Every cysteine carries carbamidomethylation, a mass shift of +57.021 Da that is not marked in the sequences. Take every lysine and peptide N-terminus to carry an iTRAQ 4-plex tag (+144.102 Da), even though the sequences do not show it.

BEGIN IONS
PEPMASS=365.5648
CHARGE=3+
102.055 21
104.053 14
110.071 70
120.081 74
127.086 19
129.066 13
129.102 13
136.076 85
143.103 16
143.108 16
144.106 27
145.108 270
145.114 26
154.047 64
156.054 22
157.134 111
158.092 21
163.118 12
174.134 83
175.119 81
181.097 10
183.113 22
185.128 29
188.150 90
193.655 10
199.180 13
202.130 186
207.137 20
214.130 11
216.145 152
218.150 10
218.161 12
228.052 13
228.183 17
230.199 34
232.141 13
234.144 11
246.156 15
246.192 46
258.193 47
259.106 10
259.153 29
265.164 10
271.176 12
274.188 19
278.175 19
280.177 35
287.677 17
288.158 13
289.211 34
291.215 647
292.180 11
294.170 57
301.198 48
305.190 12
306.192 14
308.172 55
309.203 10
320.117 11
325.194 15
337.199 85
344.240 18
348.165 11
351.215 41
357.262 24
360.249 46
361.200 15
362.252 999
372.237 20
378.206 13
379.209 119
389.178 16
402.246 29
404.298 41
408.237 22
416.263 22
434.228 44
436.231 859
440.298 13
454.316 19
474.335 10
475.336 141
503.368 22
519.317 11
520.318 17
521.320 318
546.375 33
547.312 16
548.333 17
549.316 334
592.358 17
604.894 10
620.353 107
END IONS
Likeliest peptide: AYGLALAK (prob. 0.99)
Modified residues: only the fixed ones
Monoisotopic mass: 1093.6739 Da
Precursor error: -1.2 ppm
Bonds covered: 7 of 7
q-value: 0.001
Precursor neutral mass: 1093.673 Da
What each peak is: immonium Y 136.076 | intact tag 145.108 | internal-LA-CO 157.134 | internal-LA 185.128 | a(1) 188.150 | b(1) 216.145 | y(1)-NH3 274.188 | y(1) 291.215 | y(2)-H2O 344.240 | a(2) 351.215 | b(2)-H2O 361.200 | y(2) 362.252 | b(2) 379.209 | a(3) 408.237 | b(3) 436.231 | y(3) 475.336 | a(4) 521.320 | y(4) 546.375 | b(4) 549.316 | a(5) 592.358 | b(5) 620.353

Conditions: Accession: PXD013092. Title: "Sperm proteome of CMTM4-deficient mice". The biological material was derived from Mus musculus. Conditions of this sample: material: sperm; itraq mix: Cmtm4 knockout and wild type. enzyme=trypsin. Tandem mass spectra were obtained on Q Exactive.